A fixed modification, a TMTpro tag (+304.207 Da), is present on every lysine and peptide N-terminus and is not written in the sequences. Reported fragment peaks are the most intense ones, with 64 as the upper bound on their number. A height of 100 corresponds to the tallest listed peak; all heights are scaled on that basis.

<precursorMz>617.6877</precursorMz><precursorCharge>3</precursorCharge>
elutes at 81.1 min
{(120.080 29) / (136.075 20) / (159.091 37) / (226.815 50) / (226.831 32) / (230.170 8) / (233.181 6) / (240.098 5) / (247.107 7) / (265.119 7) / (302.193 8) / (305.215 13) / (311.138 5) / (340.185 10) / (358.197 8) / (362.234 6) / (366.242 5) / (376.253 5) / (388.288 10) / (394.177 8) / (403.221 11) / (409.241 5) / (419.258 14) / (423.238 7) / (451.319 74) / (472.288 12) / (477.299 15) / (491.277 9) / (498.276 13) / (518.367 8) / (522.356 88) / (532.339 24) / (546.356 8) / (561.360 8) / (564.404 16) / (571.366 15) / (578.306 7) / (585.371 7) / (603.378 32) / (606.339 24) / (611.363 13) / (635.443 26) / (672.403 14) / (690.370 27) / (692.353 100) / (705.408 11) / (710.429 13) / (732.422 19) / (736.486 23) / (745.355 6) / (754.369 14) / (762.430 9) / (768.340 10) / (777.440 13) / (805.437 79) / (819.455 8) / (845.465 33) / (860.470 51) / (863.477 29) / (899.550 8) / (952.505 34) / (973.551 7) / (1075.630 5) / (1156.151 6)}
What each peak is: 451.319 -> y1 +K; 522.356 -> y2 +A; 635.443 -> y3 +L; 736.486 -> y4 +T; 899.550 -> y5 +Y; 362.234 -> b1 +G; 491.277 -> b2 +E; 578.306 -> b3 +S; 692.353 -> b4 +N; 805.437 -> b5 +L; 952.505 -> b6 +F; 777.440 -> a5; 247.107 -> YT-H2O internal; 265.119 -> YT internal; 311.138 -> FY internal; 120.080 -> immonium F; 136.075 -> immonium Y; 305.215 -> tag ion
Peptide: GESNLFYTLAK
ID confidence: 0.99
Elemental formula: C73[13C]14H137N15[15N]4O24
Monoisotopic mass: 1850.0435 Da
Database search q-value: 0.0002
Precursor neutral mass: 1850.041 Da

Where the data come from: Digestion protease: trypsin. Which instrument? Orbitrap Fusion Lumos.